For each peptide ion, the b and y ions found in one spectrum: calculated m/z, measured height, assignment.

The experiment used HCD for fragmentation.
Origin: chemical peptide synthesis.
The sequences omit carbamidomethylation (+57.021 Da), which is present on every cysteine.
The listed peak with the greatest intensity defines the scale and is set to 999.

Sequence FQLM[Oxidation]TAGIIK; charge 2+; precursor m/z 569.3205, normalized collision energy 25
* 147.113;110 "y1"
* 260.197;110 "y2"
* 276.134;999 "b2"
* 373.281;10 "y3"
* 389.218;130 "b3"
* 430.302;70 "y4"
* 431.757;130 "y8++"
* 495.786;130 "y9++"
* 501.340;50 "y5"
* 536.254;50 "b4"
* 602.387;170 "y6"
* 749.423;260 "y7"
* 765.360;10 "b7"
* 862.507;869 "y8"
* 878.444;30 "b8"
* 990.565;20 "y9"
* 991.528;20 "b9"

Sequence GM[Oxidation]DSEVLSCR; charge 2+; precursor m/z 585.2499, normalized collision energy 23
* 175.119;60 "y1"
* 205.064;390 "b2"
* 320.091;260 "b3"
* 335.150;150 "y2"
* 407.123;170 "b4"
* 422.182;799 "y3"
* 535.266;839 "y4"
* 536.166;150 "b5"
* 556.739;90 "y9++"
* 634.334;609 "y5"
* 635.234;240 "b6"
* 748.318;260 "b7"
* 763.377;350 "y6"
* 835.350;50 "b8"
* 850.409;370 "y7"
* 965.436;999 "y8"

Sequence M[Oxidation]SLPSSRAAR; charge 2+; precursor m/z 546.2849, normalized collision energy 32
* 175.119;999 "y1"
* 235.075;704 "b2"
* 317.193;182 "y3"
* 348.159;885 "b3"
* 372.709;659 "y7++"
* 429.251;318 "y8++"
* 472.767;340 "y9++"
* 744.411;840 "y7"
* 917.451;454 "b9"
* 944.527;136 "y9"

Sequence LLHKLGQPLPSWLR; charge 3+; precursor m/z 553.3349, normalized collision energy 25
* 227.175;40 "b2"
* 329.687;140 "y5++"
* 364.234;30 "b3"
* 395.750;50 "b7++"
* 434.756;60 "y7++"
* 444.277;170 "b8++"
* 500.819;589 "b9++"
* 561.314;30 "y4"
* 647.885;40 "y11++"
* 658.367;999 "y5"
* 716.415;220 "y12++"
* 771.451;20 "y6"
* 772.957;20 "y13++"
* 790.493;90 "b7"
* 868.504;90 "y7"
* 1000.630;30 "b9"

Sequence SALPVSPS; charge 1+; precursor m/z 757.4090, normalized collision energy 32
* 159.076;60 "b2"
* 203.103;569 "y2"
* 272.160;180 "b3"
* 290.135;999 "y3"
* 369.213;240 "b4"
* 468.282;60 "b5"
* 486.256;969 "y5"
* 555.314;210 "b6"
* 599.340;100 "y6"

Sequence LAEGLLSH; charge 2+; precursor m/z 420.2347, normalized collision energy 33
* 156.077;999 "y1"
* 185.128;380 "b2"
* 243.109;819 "y2"
* 314.171;20 "b3"
* 356.193;240 "y3"
* 371.193;50 "b4"
* 469.277;40 "y4"
* 526.298;230 "y5"
* 655.341;250 "y6"
* 726.378;230 "y7"

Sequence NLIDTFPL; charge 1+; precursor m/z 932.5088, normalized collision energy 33
* 228.134;999 "b2"
* 229.155;939 "y2"
* 341.218;739 "b3"
* 376.223;150 "y3"
* 456.245;160 "b4"
* 557.293;270 "b5"
* 704.361;100 "b6"

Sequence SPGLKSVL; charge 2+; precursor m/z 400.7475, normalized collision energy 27
* 132.102;380 "y1"
* 185.092;210 "b2"
* 231.170;40 "y2"
* 242.114;70 "b3"
* 355.198;50 "b4"
* 357.231;999 "y7++"
* 446.297;110 "y4"
* 483.293;70 "b5"
* 559.381;70 "y5"
* 570.325;70 "b6"
* 616.403;470 "y6"
* 669.393;110 "b7"
* 713.456;80 "y7"

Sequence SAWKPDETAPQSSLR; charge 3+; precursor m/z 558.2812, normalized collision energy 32
* 159.076;110 "b2"
* 175.119;50 "y1"
* 288.203;10 "y2"
* 344.193;849 "y6++"
* 345.156;50 "b3"
* 375.235;30 "y3"
* 379.711;20 "y7++"
* 407.690;10 "b7++"
* 458.214;20 "b8++"
* 462.267;280 "y4"
* 473.251;20 "b4"
* 590.326;240 "y5"
* 600.796;10 "y11++"
* 664.844;20 "y12++"
* 685.330;20 "b6"
* 687.378;999 "y6"
* 758.416;60 "y7"
* 814.373;70 "b7"
* 859.463;20 "y8"
* 915.421;80 "b8"
* 986.458;80 "b9"
* 1200.585;40 "y11"

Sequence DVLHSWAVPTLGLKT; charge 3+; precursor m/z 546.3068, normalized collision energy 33
* 120.066;210 "y1"
* 215.103;60 "b2"
* 248.160;150 "y2"
* 361.245;30 "y3"
* 365.229;829 "y7++"
* 369.682;20 "b6++"
* 405.201;100 "b7++"
* 414.763;20 "y8++"
* 418.266;180 "y4"
* 454.735;20 "b8++"
* 465.246;170 "b4"
* 531.350;200 "y5"
* 552.278;170 "b5"
* 632.398;190 "y6"
* 695.380;10 "b13++"
* 729.451;929 "y7"
* 738.357;190 "b6"
* 809.394;999 "b7"
* 828.519;20 "y8"
* 908.462;220 "b8"

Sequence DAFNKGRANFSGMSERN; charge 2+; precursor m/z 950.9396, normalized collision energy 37
* 133.061;111 "y1"
* 187.071;319 "b2"
* 289.162;500 "y2"
* 334.140;319 "b3"
* 418.204;69 "y3"
* 448.183;97 "b4"
* 505.237;111 "y4"
* 633.299;153 "b6"
* 663.304;83 "y12++"
* 693.298;208 "y6"
* 727.352;139 "y13++"
* 780.331;208 "y7"
* 789.400;208 "b7"
* 884.913;846 "b16++"
* 893.426;999 "y16++"
* 927.399;333 "y8"
* 974.480;125 "b9"
* 1041.442;153 "y9"
* 1112.479;291 "y10"
* 1265.602;83 "b12"